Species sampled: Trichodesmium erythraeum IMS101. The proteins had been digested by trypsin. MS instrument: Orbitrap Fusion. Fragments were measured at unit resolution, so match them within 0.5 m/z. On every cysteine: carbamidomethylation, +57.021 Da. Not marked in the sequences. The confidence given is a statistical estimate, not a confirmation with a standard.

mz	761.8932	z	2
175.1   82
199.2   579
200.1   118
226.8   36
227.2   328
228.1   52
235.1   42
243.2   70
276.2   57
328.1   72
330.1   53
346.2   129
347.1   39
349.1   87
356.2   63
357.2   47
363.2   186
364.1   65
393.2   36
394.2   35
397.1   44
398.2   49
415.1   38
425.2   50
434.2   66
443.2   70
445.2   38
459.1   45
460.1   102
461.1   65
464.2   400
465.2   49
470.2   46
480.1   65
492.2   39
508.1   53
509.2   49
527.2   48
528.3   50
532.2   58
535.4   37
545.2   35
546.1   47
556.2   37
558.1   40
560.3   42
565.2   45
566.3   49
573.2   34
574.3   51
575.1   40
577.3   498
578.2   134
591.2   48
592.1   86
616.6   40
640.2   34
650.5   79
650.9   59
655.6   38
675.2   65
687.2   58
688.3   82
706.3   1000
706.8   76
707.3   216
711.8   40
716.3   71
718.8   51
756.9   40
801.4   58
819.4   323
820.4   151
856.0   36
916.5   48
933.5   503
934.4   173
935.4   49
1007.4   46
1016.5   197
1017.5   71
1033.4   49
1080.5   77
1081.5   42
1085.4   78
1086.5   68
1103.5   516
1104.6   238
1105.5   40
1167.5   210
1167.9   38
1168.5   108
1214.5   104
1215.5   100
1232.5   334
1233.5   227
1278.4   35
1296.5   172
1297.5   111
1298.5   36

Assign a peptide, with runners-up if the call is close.
LLESM[+15.9949]NIELTSTR (confidence 99%)

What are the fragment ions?
175.1 → y1
199.2 → a2
227.2 → b2
276.2 → y2
346.2 → y3-NH3
356.2 → b3
363.2 → y3
364.1 → y3 M+1
425.2 → b4-H2O
443.2 → b4
464.2 → y4
465.2 → y4 M+1
560.3 → y5-NH3
577.3 → y5
578.2 → y5 M+1
687.2 → b6-NH3
688.3 → y6-H2O
706.3 → y6
801.4 → y7-H2O
819.4 → y7
820.4 → y7 M+1
916.5 → y8-NH3
933.5 → y8
934.4 → y8 M+1
1080.5 → y9
1081.5 → y9 M+1
1167.5 → y10
1296.5 → y11
1297.5 → y11 M+1

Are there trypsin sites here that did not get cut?
Missed cleavages: none.

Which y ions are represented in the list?
y1, y2, y3, y4, y5, y6, y7, y8, y9, y10 and y11.